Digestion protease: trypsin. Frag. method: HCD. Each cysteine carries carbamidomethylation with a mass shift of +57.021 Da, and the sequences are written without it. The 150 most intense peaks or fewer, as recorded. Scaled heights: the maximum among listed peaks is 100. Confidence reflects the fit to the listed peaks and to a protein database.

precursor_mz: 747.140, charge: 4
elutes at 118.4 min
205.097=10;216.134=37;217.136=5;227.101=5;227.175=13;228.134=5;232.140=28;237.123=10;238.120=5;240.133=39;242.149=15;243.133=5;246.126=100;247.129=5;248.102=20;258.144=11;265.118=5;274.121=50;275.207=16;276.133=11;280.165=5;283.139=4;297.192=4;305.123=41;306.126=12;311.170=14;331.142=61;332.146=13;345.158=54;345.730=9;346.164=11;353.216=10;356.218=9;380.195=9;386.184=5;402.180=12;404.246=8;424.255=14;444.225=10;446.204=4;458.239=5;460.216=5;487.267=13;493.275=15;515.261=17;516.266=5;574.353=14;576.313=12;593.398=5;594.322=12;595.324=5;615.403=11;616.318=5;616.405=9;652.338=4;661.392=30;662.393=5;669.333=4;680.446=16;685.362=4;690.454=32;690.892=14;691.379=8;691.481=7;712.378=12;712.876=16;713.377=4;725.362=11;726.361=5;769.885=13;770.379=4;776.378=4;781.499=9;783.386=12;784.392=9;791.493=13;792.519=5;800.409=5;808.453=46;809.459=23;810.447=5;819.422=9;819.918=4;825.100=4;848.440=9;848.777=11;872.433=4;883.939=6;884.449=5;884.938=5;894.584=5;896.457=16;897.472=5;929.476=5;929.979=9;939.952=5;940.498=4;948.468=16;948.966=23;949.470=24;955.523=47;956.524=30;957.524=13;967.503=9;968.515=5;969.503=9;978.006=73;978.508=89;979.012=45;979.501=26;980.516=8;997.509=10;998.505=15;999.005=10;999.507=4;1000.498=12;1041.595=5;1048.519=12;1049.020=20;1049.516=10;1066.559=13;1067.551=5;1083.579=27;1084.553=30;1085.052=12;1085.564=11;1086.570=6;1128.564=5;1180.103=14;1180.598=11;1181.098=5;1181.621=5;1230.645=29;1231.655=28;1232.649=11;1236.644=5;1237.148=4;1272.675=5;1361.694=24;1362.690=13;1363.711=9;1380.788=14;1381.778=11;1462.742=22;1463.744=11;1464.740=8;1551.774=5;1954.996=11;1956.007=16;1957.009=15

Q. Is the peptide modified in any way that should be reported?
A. No, none.

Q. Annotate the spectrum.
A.
275.21: y2
404.25: y3
574.35: y5
661.39: y6
808.45: y7
955.52: y8
1083.58: y9
1230.65: y10
1361.69: y11
1462.74: y12
929.48: y16^2
1955.00: y17
978.01: y17^2
652.34: y17^3
331.14: b3
444.23: b4
515.26: b5
685.36: b7
1066.56: y9-NH3
872.43: y15-NH3^2
969.50: y17-NH3^2
487.27: a5
240.13: int(SGI-H2O)
242.15: int(ALG)
258.14: int(SGI)
283.14: int(PAN)
345.16: int(CIA)
458.24: int(ICIA)
493.28: int(PPANI)
594.32: int(PPANIT)
332.15: b3 13C
346.16: int(CIA) 13C
516.27: b5 13C
595.32: int(PPANIT) 13C
662.39: y6 13C
809.46: y7 13C
929.98: y16^2 13C
956.52: y8 13C
957.52: y8 13C2
978.51: y17^2 13C
979.01: y17^2 13C2
1231.66: y10 13C
1232.65: y10 13C2
1362.69: y11 13C
1463.74: y12 13C
1464.74: y12 13C2
1956.01: y17 13C
1957.01: y17 13C2

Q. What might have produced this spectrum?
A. GICIALGMSKPPANITMFQFFSGIEKK (secure, 99%)

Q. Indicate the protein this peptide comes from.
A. Protein FAM98A (FAM98A, Q8NCA5), residues 148 to 174.